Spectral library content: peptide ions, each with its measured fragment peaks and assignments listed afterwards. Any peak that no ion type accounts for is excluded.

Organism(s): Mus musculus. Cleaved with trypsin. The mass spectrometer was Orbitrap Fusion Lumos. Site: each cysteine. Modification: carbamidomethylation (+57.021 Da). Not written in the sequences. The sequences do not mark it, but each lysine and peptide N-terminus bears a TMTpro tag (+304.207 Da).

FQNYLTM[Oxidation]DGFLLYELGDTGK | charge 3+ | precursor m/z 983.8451
• 120.080;48 "imm. F"
• 136.075;74 "imm. Y"
• 305.214;53 "whole tag"
• 320.090;9 "internal M[Oxidation]DG"
• 364.117;12 "internal TM[Oxidation]D"
• 421.137;11 "internal TM[Oxidation]DG"
• 451.319;100 "y1"
• 452.281;20 "b1"
• 508.340;34 "y2"
• 580.338;13 "b2"
• 609.388;37 "y3"
• 694.382;52 "b3"
• 724.414;9 "y4"
• 763.426;14 "y5-H2O"
• 781.436;38 "y5"
• 829.455;20 "a4"
• 857.445;73 "b4"
• 894.518;10 "y6"
• 970.529;42 "b5"
• 1071.572;52 "b6"
Match confidence: 0.99

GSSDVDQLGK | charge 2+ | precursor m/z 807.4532
• 244.092;10 "internal DQ"
• 305.214;65 "whole tag"
• 334.240;5 "a1"
• 362.235;35 "b1"
• 421.271;6 "a2"
• 449.267;21 "b2"
• 451.319;39 "y1"
• 508.341;79 "y2"
• 536.299;12 "b3"
• 621.424;25 "y3"
• 651.326;100 "b4"
• 722.400;9 "a5"
• 731.474;6 "y4-H2O"
• 732.457;14 "y4-NH3"
• 749.483;26 "y4"
• 750.393;21 "b5"
• 864.510;22 "y5"
• 865.420;98 "b6"
• 963.578;12 "y6"
• 965.485;18 "a7"
• 993.478;57 "b7"
• 1106.562;24 "b8"
• 1163.584;12 "b9"
Match confidence: 0.99

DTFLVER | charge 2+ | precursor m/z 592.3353
• 112.087;8 "imm. R-NH3"
• 120.080;36 "imm. F"
• 158.092;18 "y1-NH3"
• 175.119;100 "y1"
• 304.161;9 "y2"
• 305.214;55 "whole tag"
• 392.246;8 "a1"
• 420.241;22 "b1"
• 521.290;15 "b2"
• 640.362;12 "a3"
• 668.358;40 "b3"
• 764.430;22 "y6"
• 781.441;8 "b4"
Match confidence: 0.95